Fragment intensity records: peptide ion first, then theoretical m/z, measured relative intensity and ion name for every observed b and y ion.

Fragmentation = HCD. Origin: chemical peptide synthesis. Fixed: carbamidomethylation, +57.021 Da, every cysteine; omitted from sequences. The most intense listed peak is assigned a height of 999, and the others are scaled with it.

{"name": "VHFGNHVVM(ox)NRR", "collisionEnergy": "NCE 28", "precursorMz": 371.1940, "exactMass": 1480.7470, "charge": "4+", "data": [[175.119, 150, "y1"], [221.116, 40, "b4^2"], [223.135, 20, "y3^2"], [237.135, 659, "b2"], [296.653, 20, "y4^2"], [309.836, 310, "y7^3"], [346.187, 679, "y5^2"], [347.851, 100, "y8^3"], [366.858, 250, "y9^3"], [384.203, 80, "b3"], [395.721, 679, "y6^2"], [415.880, 999, "y10^3"], [441.224, 40, "b4"], [445.263, 10, "y3"], [461.567, 500, "y11^3"], [464.251, 170, "y7^2"], [521.272, 90, "y8^2"], [549.783, 330, "y9^2"], [555.267, 150, "b5"], [623.317, 150, "y10^2"], [692.326, 50, "b6"]]}

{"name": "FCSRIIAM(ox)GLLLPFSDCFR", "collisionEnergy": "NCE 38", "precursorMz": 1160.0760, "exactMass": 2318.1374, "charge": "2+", "data": [[175.119, 400, "y1"], [308.106, 280, "b2"], [322.187, 120, "y2"], [482.218, 999, "y3"], [551.240, 290, "b4"], [597.245, 40, "y4"], [664.324, 30, "b5"], [684.277, 30, "y5"], [777.408, 50, "b6"], [848.445, 40, "b7"], [928.398, 509, "y7"], [1041.482, 150, "y8"], [1154.566, 150, "y9"], [1267.650, 40, "y10"], [1324.672, 230, "y11"]]}

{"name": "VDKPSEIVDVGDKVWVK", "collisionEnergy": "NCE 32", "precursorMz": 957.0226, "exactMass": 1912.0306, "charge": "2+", "data": [[147.113, 389, "y1"], [215.103, 182, "b2"], [246.181, 480, "y2"], [343.198, 272, "b3"], [432.261, 999, "y3"], [527.282, 285, "b5"], [531.329, 324, "y4"], [656.325, 324, "b6"], [659.424, 415, "y5"], [741.396, 298, "b14^2"], [769.409, 441, "b7"], [785.927, 272, "y14^2"], [831.472, 493, "y7"], [868.477, 272, "b8"], [930.541, 493, "y8"], [983.504, 298, "b9"], [1045.568, 454, "y9"], [1082.573, 130, "b10"], [1139.594, 221, "b11"], [1144.636, 610, "y10"], [1254.621, 221, "b12"], [1257.720, 298, "y11"], [1382.716, 117, "b13"], [1386.763, 117, "y12"], [1570.848, 376, "y14"]]}

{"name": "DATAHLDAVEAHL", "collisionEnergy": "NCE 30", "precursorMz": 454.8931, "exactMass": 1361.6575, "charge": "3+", "data": [[132.102, 689, "y1"], [187.071, 669, "b2"], [269.161, 999, "y2"], [284.658, 60, "y5^2"], [288.119, 70, "b3"], [340.198, 500, "y3"], [469.241, 759, "y4"], [496.215, 90, "b5"], [502.762, 959, "y9^2"], [538.280, 529, "y10^2"], [568.309, 270, "y5"], [588.804, 859, "y11^2"], [609.299, 210, "b6"], [624.323, 100, "y12^2"], [639.346, 300, "y6"], [724.326, 130, "b7"], [754.373, 539, "y7"], [867.457, 420, "y8"], [1004.516, 50, "y9"]]}

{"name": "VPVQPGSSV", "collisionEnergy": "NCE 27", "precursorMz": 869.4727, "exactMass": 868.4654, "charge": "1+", "data": [[197.128, 40, "b2"], [296.197, 30, "b3"], [424.255, 500, "b4"], [446.225, 999, "y5"], [521.308, 20, "b5"], [574.283, 130, "y6"], [578.330, 30, "b6"], [665.362, 70, "b7"], [752.394, 50, "b8"], [770.404, 100, "y8"]]}

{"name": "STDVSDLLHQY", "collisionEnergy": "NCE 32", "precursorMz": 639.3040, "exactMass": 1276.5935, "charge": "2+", "data": [[182.081, 70, "y1"], [189.087, 400, "b2"], [304.114, 999, "b3"], [310.140, 160, "y2"], [403.182, 110, "b4"], [447.199, 999, "y3"], [490.214, 20, "b5"], [560.283, 190, "y4"], [605.241, 20, "b6"], [673.367, 160, "y5"], [718.325, 20, "b7"], [788.394, 190, "y6"], [875.426, 729, "y7"], [974.494, 190, "y8"], [1089.521, 330, "y9"]]}

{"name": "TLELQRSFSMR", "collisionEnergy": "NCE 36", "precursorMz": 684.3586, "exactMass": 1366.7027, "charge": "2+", "data": [[175.119, 999, "y1"], [215.139, 949, "b2"], [306.159, 80, "y2"], [344.182, 480, "b3"], [392.200, 30, "y6^2"], [393.191, 130, "y3"], [456.229, 40, "y7^2"], [457.266, 30, "b4"], [512.771, 639, "y8^2"], [540.260, 160, "y4"], [577.293, 90, "y9^2"], [627.292, 529, "y5"], [633.835, 100, "y10^2"], [783.393, 40, "y6"], [828.457, 40, "b7"], [911.452, 100, "y7"], [975.526, 110, "b8"], [1062.558, 170, "b9"], [1193.598, 90, "b10"]]}